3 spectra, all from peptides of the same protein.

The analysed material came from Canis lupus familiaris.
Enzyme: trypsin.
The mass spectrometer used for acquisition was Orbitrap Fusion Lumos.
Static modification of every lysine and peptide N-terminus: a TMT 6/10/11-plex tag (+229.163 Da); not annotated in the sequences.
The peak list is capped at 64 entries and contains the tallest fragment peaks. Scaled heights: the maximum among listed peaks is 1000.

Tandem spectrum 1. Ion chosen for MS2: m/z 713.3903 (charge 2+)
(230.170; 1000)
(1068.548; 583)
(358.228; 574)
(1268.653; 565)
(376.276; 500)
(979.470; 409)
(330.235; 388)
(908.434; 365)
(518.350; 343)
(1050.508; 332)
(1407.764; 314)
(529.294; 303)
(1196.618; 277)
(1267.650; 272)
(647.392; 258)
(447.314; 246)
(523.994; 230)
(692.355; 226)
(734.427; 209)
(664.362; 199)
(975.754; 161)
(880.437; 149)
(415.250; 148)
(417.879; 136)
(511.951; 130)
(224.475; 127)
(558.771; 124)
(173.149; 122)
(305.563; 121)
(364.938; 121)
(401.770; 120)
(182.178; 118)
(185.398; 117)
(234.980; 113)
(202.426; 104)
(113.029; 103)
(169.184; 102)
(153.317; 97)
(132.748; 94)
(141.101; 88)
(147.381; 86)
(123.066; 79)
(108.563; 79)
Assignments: 376.276 y1; 447.314 y2; 518.350 y3; 647.392 y4; 734.427 y5; 1068.548 y8; 358.228 b1; 415.250 b2; 529.294 b3; 692.355 b4; 908.434 b6; 979.470 b7; 1050.508 b8; 330.235 a1; 664.362 a4; 880.437 a6; 230.170 tag ion
Interpretation: QGNYSEAAK
Probability: 0.99

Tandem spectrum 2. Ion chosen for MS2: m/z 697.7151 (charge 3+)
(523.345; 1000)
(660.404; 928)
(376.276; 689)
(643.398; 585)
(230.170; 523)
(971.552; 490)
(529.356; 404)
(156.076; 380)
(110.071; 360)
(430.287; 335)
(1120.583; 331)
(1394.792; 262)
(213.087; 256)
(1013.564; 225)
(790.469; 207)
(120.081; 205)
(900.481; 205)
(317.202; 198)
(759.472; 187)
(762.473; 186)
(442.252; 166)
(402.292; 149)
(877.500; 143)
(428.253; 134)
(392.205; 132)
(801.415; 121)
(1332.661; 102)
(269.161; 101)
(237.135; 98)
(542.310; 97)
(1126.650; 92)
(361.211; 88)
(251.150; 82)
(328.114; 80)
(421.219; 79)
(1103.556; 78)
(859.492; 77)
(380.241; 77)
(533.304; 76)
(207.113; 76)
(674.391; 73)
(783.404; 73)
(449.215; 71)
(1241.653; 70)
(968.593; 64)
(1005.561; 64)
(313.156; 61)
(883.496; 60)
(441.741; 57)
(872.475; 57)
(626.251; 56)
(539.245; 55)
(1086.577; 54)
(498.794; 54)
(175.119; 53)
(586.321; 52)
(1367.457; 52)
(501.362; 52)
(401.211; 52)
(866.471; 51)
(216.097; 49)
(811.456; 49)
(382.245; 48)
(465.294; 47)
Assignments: 376.276 y1; 523.345 y2; 660.404 y3; 759.472 y4; 380.241 y4++; 971.552 y6; 1086.577 y7; 317.202 b1; 430.287 b2; 529.356 b3; 643.398 b4; 790.469 b5; 877.500 b6; 1005.561 b7; 1120.583 b8; 1332.661 b10; 859.492 b6-H2O; 1103.556 b8-NH3; 402.292 a2; 501.362 a3; 762.473 a5; 213.087 internal DP; 216.097 internal SQ; 237.135 internal VH; 328.114 internal DPD; 449.215 internal PDVH; 110.071 H immonium; 120.081 F immonium; 230.170 tag ion
Interpretation: SIVNFSQDPDVHFK
Probability: 0.99

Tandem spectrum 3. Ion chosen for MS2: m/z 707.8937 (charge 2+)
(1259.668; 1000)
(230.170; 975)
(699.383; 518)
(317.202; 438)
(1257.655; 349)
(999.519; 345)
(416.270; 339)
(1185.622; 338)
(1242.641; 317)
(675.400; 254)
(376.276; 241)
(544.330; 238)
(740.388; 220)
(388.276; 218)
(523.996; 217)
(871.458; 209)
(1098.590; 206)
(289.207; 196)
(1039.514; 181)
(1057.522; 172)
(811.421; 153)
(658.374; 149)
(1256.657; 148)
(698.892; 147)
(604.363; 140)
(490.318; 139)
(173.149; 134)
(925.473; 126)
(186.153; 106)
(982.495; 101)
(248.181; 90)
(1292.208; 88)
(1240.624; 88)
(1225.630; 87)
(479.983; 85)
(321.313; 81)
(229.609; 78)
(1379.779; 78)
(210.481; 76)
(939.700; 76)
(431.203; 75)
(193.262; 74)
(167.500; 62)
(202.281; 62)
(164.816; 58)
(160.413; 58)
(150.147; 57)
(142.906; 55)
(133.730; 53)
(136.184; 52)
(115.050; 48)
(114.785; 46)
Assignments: 376.276 y1; 490.318 y2; 604.363 y3; 871.458 y5; 999.519 y6; 1098.590 y7; 317.202 b1; 416.270 b2; 544.330 b3; 658.374 b4; 811.421 b5; 925.473 b6; 1039.514 b7; 740.388 y4-NH3; 982.495 y6-NH3; 289.207 a1; 388.276 a2; 698.892 prec-H2O++; 699.383 prec-NH3++; 230.170 tag ion
Interpretation: SVQNH(ox)NNK
Probability: 0.90

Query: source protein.
Clathrin heavy chain (CLTC, A0A8C0MFZ6).